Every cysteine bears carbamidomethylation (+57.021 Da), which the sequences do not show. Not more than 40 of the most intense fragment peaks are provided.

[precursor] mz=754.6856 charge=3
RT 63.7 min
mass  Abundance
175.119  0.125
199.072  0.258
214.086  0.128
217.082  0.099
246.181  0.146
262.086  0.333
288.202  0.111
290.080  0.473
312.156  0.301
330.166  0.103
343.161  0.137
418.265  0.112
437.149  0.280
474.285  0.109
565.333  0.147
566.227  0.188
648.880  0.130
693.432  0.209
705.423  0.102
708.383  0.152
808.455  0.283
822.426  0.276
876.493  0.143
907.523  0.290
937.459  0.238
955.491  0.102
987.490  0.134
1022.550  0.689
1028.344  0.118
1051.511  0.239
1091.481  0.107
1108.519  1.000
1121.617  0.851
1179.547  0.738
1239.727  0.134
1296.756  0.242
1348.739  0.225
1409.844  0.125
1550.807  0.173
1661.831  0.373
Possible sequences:
* CEFM(+15.99)QSDGGLVDVDKFTGLK (almost certain)
Mods: oxidation on M4 | Formula: C97H152N24O34S2 | Backbone bonds with an ion: 13 of 19 | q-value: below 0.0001 | Source protein: 5-oxoprolinase (SMACR_03136, A0A8S8ZXX1) | Residues: 295-314 | Precursor neutral mass: 2261.035 Da | Order taken from the database: M4-Q5, S6-D7, T17-K20
Explained peaks:
y4 418.265
y5 565.333
y6 693.432
y7 808.455
y8 907.523
y9 1022.550
y10 1121.617
y13 1348.739
y15 1550.807
y19(2+) 1051.511
b2 290.080
b3 437.149
b9 1028.344
y16-17 1661.831
a2 262.086
internal DGGL 343.161

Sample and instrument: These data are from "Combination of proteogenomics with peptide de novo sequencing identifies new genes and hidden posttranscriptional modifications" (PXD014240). Species sampled: Sordaria macrospora. Sample details: strain: R19027 (wild type); genotype: wild type; genome: PRJNA391581; material: mycelium; time: 7 days; medium: BMM liquid medium; method: trypsin digestion, pH 8. Cleaved with trypsin.